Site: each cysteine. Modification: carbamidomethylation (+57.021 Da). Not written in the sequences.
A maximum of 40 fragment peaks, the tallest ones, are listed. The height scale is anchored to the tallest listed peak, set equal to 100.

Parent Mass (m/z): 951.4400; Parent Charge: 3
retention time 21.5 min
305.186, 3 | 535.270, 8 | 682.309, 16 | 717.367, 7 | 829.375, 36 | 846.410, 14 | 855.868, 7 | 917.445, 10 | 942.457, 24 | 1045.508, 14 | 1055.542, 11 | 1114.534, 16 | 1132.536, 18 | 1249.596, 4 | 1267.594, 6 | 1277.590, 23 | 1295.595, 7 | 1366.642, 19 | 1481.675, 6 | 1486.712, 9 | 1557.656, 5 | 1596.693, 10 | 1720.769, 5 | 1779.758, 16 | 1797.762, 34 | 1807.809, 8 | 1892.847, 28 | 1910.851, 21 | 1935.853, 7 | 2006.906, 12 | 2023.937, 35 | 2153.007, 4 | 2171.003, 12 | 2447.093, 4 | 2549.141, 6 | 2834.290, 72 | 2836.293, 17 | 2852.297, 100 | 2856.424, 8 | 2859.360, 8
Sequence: RAVDFQEAQSYADDNSLLFM[Oxidation]ETSAK
ID confidence: very strong
Close rivals: none
Modified residues: oxidation on M20 | Monoisotopic mass: 2851.2971 Da | Mass error: +0.4 ppm | Explained intensity: 80% | Bonds covered: 17 of 24 | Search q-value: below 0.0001 | Stretches of unproven order: R1-Q6, S23-K25
Labelled peaks:
- 2852.297: precursor
- 829.375: y7
- 2023.937: b18
- 1797.762: b16
- 1892.847: b17-H2O
- 942.457: y8
- 1277.590: b11-H2O
- 1910.851: b17
- 1366.642: b12
- 1132.536: b10
- 682.309: y6
- 1114.534: b10-H2O
- 1779.758: b16-H2O
- 846.410: b7
- 1045.508: b9
- 2171.003: b19
- 2006.906: y18
- 1055.542: y9
- 917.445: b8
- 1596.693: b14
- 1807.809: y16
- 535.270: y5
- 1295.595: b11
- 717.367: b6
- 855.868: b15(2+)
- 1935.853: y17
- 1481.675: b13
- 1720.769: y15
- 2447.093: b21
- 2153.007: b19-H2O
- 305.186: y3

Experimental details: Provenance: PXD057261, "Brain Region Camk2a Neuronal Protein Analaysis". The biological source of the sample is Mus musculus. Recorded for this sample: extract: BONCAT-labelled protein enrichment (DBCO beads). The protein sample was treated with trypsin for digestion. The experiment used timsTOF Pro as its mass spectrometer.